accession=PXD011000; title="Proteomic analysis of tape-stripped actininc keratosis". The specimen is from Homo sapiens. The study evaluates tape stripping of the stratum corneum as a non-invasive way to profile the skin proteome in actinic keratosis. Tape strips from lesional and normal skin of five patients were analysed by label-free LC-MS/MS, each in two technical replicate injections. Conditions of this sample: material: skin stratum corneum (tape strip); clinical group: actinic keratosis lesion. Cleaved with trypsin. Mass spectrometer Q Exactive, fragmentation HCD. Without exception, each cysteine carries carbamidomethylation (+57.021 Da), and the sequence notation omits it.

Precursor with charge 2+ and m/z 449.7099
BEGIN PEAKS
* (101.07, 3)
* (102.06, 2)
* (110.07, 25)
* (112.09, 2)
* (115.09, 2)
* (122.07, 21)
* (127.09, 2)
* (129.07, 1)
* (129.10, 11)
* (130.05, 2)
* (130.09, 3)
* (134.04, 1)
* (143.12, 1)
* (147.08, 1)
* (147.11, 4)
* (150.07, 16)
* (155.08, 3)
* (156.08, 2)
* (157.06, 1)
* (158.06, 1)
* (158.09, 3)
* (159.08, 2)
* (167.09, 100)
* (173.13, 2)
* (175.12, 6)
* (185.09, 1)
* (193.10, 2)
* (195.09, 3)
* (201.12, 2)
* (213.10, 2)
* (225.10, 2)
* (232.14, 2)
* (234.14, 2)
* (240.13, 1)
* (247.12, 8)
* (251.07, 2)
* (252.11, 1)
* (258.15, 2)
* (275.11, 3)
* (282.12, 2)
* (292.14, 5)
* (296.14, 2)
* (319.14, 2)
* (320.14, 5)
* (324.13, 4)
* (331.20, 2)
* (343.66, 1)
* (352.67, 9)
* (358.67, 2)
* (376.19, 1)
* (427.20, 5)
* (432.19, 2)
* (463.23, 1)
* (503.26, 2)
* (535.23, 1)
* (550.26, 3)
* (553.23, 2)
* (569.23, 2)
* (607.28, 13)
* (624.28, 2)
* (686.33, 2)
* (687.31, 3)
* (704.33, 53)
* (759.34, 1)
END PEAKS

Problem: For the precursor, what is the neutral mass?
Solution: (m/z − 1.00728) × 2 = 897.405 Da.

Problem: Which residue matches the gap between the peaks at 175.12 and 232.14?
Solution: Delta = 57.02; match: glycine (G) (residue mass 57.02).

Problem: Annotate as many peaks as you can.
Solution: 110.07 (imm. H) | 112.09 (imm. R-NH3) | 127.09 (internal-PG-CO) | 155.08 (internal-PG) | 158.09 (y1-NH3) | 167.09 (a2) | 175.12 (y1) | 195.09 (b2) | 232.14 (y2) | 292.14 (b3) | 343.66 (y8-H2O 2+) | 352.67 (y8 2+) | 376.19 (y4) | 463.23 (y5) | 550.26 (y6) | 607.28 (y7) | 686.33 (y8-H2O) | 687.31 (y8-NH3) | 704.33 (y8)

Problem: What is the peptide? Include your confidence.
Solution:
1) GHPGSSSGGR [confident]

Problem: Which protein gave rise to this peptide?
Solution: Filaggrin (FLG, P20930), residues 2464 to 2473.

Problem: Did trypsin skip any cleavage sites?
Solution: No missed cleavages.

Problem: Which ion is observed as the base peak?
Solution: The signal at m/z 167.09 corresponds to a2, namely the first 2 residues (GH), charge 1+, minus CO.

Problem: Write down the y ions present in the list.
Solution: y1, y2, y4, y5, y6, y7 and y8.